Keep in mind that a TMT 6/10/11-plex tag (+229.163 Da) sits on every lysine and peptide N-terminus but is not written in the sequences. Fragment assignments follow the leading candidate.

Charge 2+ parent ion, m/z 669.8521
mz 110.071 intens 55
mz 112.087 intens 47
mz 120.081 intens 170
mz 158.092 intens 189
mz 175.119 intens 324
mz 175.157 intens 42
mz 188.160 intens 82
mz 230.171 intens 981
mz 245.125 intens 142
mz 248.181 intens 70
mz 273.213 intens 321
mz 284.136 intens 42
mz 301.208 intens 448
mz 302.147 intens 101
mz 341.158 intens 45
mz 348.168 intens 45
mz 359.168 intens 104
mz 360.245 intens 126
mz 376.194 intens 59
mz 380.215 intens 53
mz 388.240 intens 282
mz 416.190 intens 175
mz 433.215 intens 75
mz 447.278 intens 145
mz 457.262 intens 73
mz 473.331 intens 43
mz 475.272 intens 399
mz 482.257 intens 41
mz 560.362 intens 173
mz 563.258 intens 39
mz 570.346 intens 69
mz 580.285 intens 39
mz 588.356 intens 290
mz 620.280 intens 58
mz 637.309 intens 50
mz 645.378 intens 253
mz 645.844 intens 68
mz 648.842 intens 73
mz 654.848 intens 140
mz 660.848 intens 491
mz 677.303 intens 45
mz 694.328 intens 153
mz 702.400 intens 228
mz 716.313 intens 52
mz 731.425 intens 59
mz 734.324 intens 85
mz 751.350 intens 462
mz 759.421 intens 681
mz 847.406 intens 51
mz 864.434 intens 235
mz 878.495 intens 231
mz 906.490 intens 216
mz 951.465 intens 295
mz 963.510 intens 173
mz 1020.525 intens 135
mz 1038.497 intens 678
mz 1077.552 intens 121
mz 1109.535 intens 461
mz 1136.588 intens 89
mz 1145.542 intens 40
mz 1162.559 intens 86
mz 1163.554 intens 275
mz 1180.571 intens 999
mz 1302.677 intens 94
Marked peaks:
112.09	imm R-NH3
120.08	imm F
158.09	y1-NH3
175.12	y1
230.17	cleaved tag
245.13	y2-NH3
273.21	a1
301.21	b1
302.15	y3-NH3
359.17	y4-NH3
360.25	a2
376.19	y4
388.24	b2
416.19	y5-NH3
433.22	y5
447.28	a3
457.26	b3-H2O
475.27	b3
560.36	a4
563.26	y6-NH3
570.35	b4-H2O
580.29	y6
588.36	b4
620.28	y7-NH3
637.31	y7
645.38	b5
660.85	prec-H2O^2
677.30	y8-NH3
694.33	y8
702.40	b6
731.43	a7
734.32	y9-NH3
751.35	y9
759.42	b7
847.41	y10-NH3
864.43	y10
878.50	a8
906.49	b8
951.47	y11
963.51	b9
1020.53	b10
1038.50	y12
1077.55	b11
Suggested sequence: ASSLGGGFGGGSR
Est. probability: 99%
Modified residues: only the fixed ones
Chemical formula: C53[13C]4H92N17[15N]O19
Calculated monoisotopic mass: 1337.6891 Da
Error: +0.4 ppm
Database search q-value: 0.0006
Precursor neutral mass: 1337.690 Da
Order not shown by the fragments: none

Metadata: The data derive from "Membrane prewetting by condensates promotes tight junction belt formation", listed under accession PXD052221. The sample was prepared from Canis lupus familiaris. APEX2 biotin-phenol labelling, SP3 digestion with trypsin, TMT10plex labelling, high-pH fractionation into 6 fractions, nanoLC on Orbitrap Fusion Lumos, data-dependent acquisition. The sample: strain: MDCK-II. Digestion of the proteins employed trypsin. Instrument | Orbitrap Fusion Lumos.